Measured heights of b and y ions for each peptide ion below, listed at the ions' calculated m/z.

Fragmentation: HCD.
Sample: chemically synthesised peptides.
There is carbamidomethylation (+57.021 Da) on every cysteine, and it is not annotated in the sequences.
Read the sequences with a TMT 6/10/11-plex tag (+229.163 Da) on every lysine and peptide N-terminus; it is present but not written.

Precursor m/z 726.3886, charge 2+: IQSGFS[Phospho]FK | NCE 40
	343.254 100 (b1)
	376.276 59 (y1)
	471.313 35 (b2)
	523.344 25 (y2)
	558.345 16 (b3)
	615.366 18 (b4)
	762.435 9 (b5)
	837.411 4 (y4)

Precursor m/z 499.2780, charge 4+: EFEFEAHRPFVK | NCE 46
	338.213 3 (y6+++)
	359.213 100 (b1)
	376.276 38 (y1)
	438.287 8 (y5++)
	475.344 14 (y2)
	506.281 67 (b2)
	506.816 11 (y6++)
	542.335 19 (y7++)
	606.856 11 (y8++)
	622.413 8 (y3)
	635.324 69 (b3)
	680.390 5 (y9++)
	719.465 43 (y4)
	782.392 8 (b4)
	911.435 3 (b5)
	982.472 2 (b6)

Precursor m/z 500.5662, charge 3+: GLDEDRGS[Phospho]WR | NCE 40
	175.119 100 (y1)
	287.192 15 (b1)
	361.198 23 (y2)
	400.276 23 (b2)
	458.240 18 (b6++)
	486.751 6 (b7++)
	515.303 88 (b3)
	644.345 23 (b4)
	759.372 15 (b5)
	985.389 5 (y7)

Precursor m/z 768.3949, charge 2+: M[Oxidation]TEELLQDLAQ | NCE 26
	147.076 35 (y1)
	218.114 31 (y2)
	331.198 4 (y3)
	377.206 2 (b1)
	446.225 4 (y4)
	574.283 4 (y5)
	607.296 6 (b3)
	736.339 31 (b4)
	849.423 93 (b5)
	962.507 100 (b6)
	1090.565 27 (b7)
	1205.592 64 (b8)
	1318.676 43 (b9)
	1389.713 35 (b10)

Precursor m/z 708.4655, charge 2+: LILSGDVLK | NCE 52
	343.254 100 (b1)
	376.276 25 (y1)
	456.338 32 (b2)
	489.360 9 (y2)
	569.422 8 (b3)
	588.428 6 (y3)
	656.454 3 (b4)
	713.476 1 (b5)
	760.477 1 (y5)
	828.503 11 (b6)
	847.509 1 (y6)

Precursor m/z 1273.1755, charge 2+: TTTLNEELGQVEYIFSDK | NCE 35
	331.218 17 (b1)
	376.276 100 (y1)
	432.266 17 (b2)
	491.303 17 (y2)
	533.313 33 (b3)
	578.335 35 (y3)
	646.397 26 (b4)
	725.403 54 (y4)
	760.440 28 (b5)
	838.487 24 (y5)
	889.483 33 (b6)
	1001.551 33 (y6)
	1018.525 61 (b7)
	1130.593 35 (y7)
	1131.609 48 (b8)
	1188.631 20 (b9)
	1229.661 26 (y8)
	1316.690 30 (b10)
	1357.720 9 (y9)
	1414.742 39 (y10)
	1415.758 33 (b11)
	1527.826 22 (y11)
	1544.801 20 (b12)
	1656.868 11 (y12)
	1707.864 13 (b13)
	1785.911 7 (y13)
	1820.948 9 (b14)
	1899.954 9 (y14)
	1968.016 2 (b15)

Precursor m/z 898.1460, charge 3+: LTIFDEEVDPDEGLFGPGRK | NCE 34
	343.254 11 (b1)
	372.240 2 (y5++)
	376.276 4 (y1)
	444.302 11 (b2)
	445.774 2 (y6++)
	530.827 13 (y8++)
	557.386 11 (b3)
	595.348 31 (y9++)
	686.451 2 (y4)
	701.388 100 (y11++)
	704.454 5 (b4)
	743.473 5 (y5)
	758.901 2 (y12++)
	808.436 2 (y13++)
	819.481 15 (b5)
	872.957 1 (y14++)
	890.541 4 (y6)
	937.478 5 (y15++)
	948.524 6 (b6)
	994.992 2 (y16++)
	1060.646 4 (y8)
	1068.526 4 (y17++)
	1077.567 10 (b7)
	1125.068 2 (y18++)
	1175.592 4 (y19++)
	1176.635 5 (b8)
	1189.689 2 (y9)
	1291.662 25 (b9)
	1401.769 7 (y11)
	1503.742 2 (b11)
	1516.796 2 (y12)

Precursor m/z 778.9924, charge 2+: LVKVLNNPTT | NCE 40
	120.066 2 (y1)
	221.113 15 (y2)
	318.166 29 (y3)
	343.254 55 (b1)
	432.209 3 (y4)
	442.323 38 (b2)
	506.370 47 (b5++)
	563.392 88 (b6++)
	620.413 100 (b7++)
	668.939 8 (b8++)
	719.463 3 (b9++)
	799.581 36 (b3)
	898.649 19 (b4)
	1011.733 9 (b5)
	1115.662 1 (y8)
	1125.776 16 (b6)
	1214.731 1 (y9)
	1239.819 9 (b7)

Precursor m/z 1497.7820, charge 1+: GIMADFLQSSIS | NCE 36
	287.192 12 (b1)
	400.276 18 (b2)
	531.316 24 (b3)
	602.353 14 (b4)
	717.380 100 (b5)
	864.449 36 (b6)
	977.533 22 (b7)
	1105.591 13 (b8)
	1192.623 5 (b9)
	1279.655 3 (b10)